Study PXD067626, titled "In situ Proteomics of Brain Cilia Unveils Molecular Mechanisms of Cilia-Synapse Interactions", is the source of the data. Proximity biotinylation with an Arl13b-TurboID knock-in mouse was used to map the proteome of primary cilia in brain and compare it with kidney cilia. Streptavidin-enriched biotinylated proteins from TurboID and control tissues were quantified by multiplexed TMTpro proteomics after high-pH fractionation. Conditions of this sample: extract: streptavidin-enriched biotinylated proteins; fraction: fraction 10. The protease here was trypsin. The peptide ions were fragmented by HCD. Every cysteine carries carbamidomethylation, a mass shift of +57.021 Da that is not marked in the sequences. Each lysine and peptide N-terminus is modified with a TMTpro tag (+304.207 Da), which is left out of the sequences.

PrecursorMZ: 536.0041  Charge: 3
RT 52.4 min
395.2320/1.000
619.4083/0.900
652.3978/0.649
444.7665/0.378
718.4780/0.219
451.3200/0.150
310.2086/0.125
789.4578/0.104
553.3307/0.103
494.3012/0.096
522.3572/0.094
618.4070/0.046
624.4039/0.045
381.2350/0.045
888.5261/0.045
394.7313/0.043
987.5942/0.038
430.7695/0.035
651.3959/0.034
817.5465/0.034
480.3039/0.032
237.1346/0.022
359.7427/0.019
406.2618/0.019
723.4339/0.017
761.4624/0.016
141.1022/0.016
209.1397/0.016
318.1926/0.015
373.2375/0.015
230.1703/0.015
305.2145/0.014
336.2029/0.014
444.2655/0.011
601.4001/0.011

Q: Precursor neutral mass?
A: 1604.990 Da, i.e. (m/z − 1.00728) × 3.

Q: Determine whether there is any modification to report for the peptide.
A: Negative.

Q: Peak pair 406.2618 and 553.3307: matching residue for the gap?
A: The interval measures 147.0689 and matches phenylalanine (F), residue mass 147.0684.

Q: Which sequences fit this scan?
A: TFVHVVPAK [99%]

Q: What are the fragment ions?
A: y1 at 451.32, y2 at 522.36, y3 at 619.41, y3^2+ at 310.21, y4 at 718.48, y4^2+ at 359.74, y5 at 817.55, b1 at 406.26, b2 at 553.33, b3 at 652.40, b4 at 789.46, b4^2+ at 395.23, b5 at 888.53, b5^2+ at 444.77, b6 at 987.59, b6^2+ at 494.30, y3-H2O at 601.40, a3 at 624.40, a4 at 761.46, VH-CO internal at 209.14, VH internal at 237.13, VHV internal at 336.20, whole tag at 305.21

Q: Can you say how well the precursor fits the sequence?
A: That is an error of +0.3 ppm, since the calculated m/z is 536.0039.

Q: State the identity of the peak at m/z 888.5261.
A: The peak at m/z 888.5261 comes from b5, that is, the first 5 residues (TFVHV), charge 1+.

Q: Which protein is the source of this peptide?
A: Large ribosomal subunit protein bL27m (Mrpl27, Q99N92), residues 129 to 137.

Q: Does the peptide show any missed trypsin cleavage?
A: Zero missed sites.